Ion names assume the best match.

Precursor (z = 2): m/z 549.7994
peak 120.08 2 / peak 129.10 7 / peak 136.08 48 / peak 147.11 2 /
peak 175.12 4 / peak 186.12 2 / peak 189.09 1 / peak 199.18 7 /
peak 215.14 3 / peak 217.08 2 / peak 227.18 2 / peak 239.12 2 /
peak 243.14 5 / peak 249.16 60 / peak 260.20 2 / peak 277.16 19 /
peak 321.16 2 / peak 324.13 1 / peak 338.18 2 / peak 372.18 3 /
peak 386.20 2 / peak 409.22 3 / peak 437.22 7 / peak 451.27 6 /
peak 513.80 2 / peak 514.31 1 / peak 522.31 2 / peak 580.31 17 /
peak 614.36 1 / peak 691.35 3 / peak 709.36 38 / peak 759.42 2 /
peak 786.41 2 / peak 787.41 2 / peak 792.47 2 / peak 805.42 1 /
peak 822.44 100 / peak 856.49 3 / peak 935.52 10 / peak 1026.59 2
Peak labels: 175.12 y1 | 338.18 y2 | 451.27 y3 | 580.31 y4 | 709.36 y5 | 822.44 y6 | 935.52 y7 | 277.16 b2 | 321.16 y2-NH3 | 691.35 y5-H2O | 805.42 y6-NH3 | 249.16 a2 | 199.18 internal II-CO | 215.14 internal IE-CO | 227.18 internal II | 243.14 internal IE | 372.18 internal IEE | 136.08 imm(Y)
Possible peptides: {"YIIEELYR": "99%"}
Molecular formula: C52H79N11O15
Theoretical neutral mass: 1097.5757 Da
Share of listed intensity explained: 86%
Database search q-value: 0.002
Order not fixed by the main ion series: none

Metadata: In terms of species, the sample is from Desulfofundulus sp. TPOSR. Recorded for this sample: strain: TPOSR (DSM 110707); genome: GCF_011393055.1; material: cells; treatment: methanol (20 mM) as electron donor; time: mid-exponential phase. enzyme=trypsin. The instrument in this experiment was Orbitrap Exploris 480; ions were fragmented by HCD.